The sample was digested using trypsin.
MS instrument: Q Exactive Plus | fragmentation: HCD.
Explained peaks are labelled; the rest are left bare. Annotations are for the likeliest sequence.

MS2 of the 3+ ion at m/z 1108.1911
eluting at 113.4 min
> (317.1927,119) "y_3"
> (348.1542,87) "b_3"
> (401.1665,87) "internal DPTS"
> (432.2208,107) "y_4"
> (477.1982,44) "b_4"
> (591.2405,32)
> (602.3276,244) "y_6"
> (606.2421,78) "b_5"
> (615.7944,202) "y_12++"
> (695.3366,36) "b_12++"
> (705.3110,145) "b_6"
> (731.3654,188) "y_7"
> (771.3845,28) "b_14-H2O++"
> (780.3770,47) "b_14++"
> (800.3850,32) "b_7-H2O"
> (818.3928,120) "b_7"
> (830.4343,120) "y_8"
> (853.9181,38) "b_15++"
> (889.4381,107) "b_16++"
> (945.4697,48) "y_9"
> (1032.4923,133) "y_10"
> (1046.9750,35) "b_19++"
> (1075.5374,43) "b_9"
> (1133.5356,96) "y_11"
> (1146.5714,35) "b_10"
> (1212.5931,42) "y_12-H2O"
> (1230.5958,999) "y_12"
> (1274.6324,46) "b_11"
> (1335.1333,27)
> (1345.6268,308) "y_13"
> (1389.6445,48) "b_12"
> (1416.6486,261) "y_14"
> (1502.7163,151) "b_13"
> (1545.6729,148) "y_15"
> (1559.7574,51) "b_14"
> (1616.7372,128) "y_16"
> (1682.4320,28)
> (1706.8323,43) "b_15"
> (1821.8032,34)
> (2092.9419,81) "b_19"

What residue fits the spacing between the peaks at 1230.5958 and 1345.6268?
Delta = 115.0310; match: aspartate (D) (residue mass 115.0269).

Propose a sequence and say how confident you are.
SPYEEVLKEAQDLGFAEADPTSDVEGLDAAR 99%

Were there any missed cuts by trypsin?
1 in total, after K8.